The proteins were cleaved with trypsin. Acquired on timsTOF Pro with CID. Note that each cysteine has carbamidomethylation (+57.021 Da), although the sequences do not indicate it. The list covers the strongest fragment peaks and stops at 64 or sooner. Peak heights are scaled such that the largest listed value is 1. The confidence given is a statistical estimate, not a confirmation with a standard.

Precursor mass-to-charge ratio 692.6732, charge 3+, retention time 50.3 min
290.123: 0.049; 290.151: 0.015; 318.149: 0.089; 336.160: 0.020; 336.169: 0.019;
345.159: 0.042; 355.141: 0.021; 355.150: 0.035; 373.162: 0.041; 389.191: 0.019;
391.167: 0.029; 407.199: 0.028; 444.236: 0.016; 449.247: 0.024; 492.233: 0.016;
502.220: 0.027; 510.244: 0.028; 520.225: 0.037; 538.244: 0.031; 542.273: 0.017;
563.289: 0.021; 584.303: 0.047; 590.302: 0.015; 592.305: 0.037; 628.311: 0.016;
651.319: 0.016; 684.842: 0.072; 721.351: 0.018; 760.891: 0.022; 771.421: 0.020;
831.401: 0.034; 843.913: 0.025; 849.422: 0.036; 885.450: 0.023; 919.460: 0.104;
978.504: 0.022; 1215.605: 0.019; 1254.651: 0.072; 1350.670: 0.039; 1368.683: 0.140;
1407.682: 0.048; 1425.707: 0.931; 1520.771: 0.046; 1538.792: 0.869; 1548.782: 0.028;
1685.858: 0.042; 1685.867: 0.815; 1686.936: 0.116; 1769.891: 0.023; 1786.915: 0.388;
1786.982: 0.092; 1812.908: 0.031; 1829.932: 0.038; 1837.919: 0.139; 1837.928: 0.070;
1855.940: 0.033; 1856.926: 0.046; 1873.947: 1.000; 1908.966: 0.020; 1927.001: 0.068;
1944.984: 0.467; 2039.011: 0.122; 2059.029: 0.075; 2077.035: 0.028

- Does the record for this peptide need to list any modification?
  No, none to report.

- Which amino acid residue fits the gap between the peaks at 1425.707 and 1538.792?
  The distance between the peaks is 113.085, which fits the residue mass of leucine or isoleucine (L/I), 113.084.

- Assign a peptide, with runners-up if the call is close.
  MASTFIGNSTSIQEMFRR
Posterior probability: 99%
Alternative assignments: n/a

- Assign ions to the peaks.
  * 1873.947 = y16
* 1425.707 = y12
* 1538.792 = y13
* 1944.984 = y17
* 1786.915 = y15
* 1368.683 = y11
* 318.149 = STF-H2O internal
* 1254.651 = y10
* 684.842 = y11++
* 1927.001 = y17-H2O
* 290.123 = b3
* 1407.682 = y12-H2O
* 584.303 = y9++
* 1520.771 = y13-H2O
* 1856.926 = y16-NH3
* 1685.858 = y14
* 373.162 = b4-H2O
* 1350.670 = y11-H2O
* 520.225 = b5-H2O
* 592.305 = y4-NH3
* 849.422 = y6-NH3
* 1855.940 = y16-H2O
* 538.244 = b5
* 391.167 = b4
* 407.199 = ASTF internal
* 510.244 = a5
* 449.247 = STFI internal
* 1769.891 = y15-NH3
* 885.450 = y15-NH3++
* 760.891 = y13-H2O++
* 336.160 = STF internal
* 721.351 = y5-NH3
* 651.319 = b6

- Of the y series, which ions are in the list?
  y9, y10, y11, y12, y13, y14, y15, y16 and y17.

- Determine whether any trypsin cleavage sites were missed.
  Yes: after R17 (1 in all).